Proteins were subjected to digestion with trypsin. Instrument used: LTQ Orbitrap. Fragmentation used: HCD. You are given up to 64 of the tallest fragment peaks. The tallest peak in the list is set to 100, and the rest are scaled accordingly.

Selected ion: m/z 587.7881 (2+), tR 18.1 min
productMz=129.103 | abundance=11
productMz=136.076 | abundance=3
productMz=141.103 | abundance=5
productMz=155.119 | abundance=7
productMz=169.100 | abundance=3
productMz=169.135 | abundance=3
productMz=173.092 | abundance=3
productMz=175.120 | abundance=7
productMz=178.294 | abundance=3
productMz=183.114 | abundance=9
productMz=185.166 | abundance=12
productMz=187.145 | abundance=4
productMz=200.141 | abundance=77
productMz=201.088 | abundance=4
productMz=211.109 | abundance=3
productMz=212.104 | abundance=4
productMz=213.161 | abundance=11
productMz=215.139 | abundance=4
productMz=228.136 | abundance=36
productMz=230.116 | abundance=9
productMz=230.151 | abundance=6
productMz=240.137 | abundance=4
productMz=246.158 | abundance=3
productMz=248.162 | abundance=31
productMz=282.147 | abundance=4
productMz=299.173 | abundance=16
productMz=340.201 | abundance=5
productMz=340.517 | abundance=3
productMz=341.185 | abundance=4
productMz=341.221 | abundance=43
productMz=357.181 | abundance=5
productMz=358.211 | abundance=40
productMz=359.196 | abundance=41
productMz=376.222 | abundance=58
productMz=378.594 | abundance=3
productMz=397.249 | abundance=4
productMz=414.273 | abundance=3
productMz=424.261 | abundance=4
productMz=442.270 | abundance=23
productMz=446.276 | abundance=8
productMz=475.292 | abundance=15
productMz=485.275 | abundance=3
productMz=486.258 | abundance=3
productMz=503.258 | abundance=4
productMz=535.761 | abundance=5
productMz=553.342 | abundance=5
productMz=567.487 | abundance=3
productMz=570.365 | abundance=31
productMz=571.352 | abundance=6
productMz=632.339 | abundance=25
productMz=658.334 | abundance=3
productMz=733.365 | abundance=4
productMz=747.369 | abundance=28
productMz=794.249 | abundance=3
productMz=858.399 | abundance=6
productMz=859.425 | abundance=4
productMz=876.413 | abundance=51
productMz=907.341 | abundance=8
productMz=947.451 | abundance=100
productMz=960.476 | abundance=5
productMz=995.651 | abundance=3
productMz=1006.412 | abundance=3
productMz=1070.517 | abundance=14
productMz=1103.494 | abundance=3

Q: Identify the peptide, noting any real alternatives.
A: NLAEDGETVAR - firm

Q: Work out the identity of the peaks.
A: y1 (175.120); y2 (246.158); y4 (446.276); y6 (632.339); y7 (747.369); y8 (876.413); y9 (947.451); b2 (228.136); b3 (299.173); y8-H2O (858.399); b2-NH3 (211.109); b3-NH3 (282.147); a2 (200.141); internal AE-CO (173.092); internal AE (201.088)

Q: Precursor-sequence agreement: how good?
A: The theoretical m/z is 587.7886, which gives an error of -0.8 ppm.

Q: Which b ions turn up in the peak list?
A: b2 and b3.

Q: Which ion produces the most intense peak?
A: Ion y9 is the peak at m/z 947.451: the last 9 residues (AEDGETVAR), charge 1+.

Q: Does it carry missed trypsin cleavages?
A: There are none.